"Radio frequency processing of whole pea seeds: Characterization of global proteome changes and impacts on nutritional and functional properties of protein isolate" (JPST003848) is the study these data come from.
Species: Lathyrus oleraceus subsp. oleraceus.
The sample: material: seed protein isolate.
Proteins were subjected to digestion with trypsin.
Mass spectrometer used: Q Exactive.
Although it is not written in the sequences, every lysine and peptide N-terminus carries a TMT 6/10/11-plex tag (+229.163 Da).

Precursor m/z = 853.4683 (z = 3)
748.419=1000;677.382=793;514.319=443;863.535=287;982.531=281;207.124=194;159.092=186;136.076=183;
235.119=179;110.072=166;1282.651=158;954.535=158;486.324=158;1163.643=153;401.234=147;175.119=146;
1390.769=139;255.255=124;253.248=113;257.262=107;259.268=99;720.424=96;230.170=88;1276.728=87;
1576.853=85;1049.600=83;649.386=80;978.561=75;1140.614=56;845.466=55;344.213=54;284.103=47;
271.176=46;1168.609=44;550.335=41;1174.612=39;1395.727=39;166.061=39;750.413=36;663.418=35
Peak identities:
175.119	y1 +R
550.335	y4 +YVI
663.418	y5 +L
863.535	y7 +SL
978.561	y8 +N[+0.9840]
1049.600	y9 +A
1163.643	y10 +N
1276.728	y11 +I
1390.769	y12 +N
1576.853	y13 +W
344.213	b1 +N
401.234	b2 +G
514.319	b3 +I
677.382	b4 +Y
748.419	b5 +A
845.466	b6 +P
982.531	b7 +H
1168.609	b8 +W
1282.651	b9 +N
1395.727	b10 +I
271.176	y2-NH3
486.324	a3
649.386	a4
720.424	a5
954.535	a7
1140.614	a8
207.124	int(PH-CO)
235.119	int(PH)
110.072	imm. H
136.076	imm. Y
159.092	imm. W
230.170	whole tag
Best hit: NGIYAPHWNINAN[+0.9840]SLLYVIR
Assignment confidence: confident
Mods: deamidation on N13
Elemental formula: C116[13C]4H181N30[15N]O31
Error: +7.3 ppm
Share of listed intensity explained: 90%
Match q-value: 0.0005
Observed mass: 2557.383 Da
Order not fixed by the main ion series: S14-L15, Y17-I19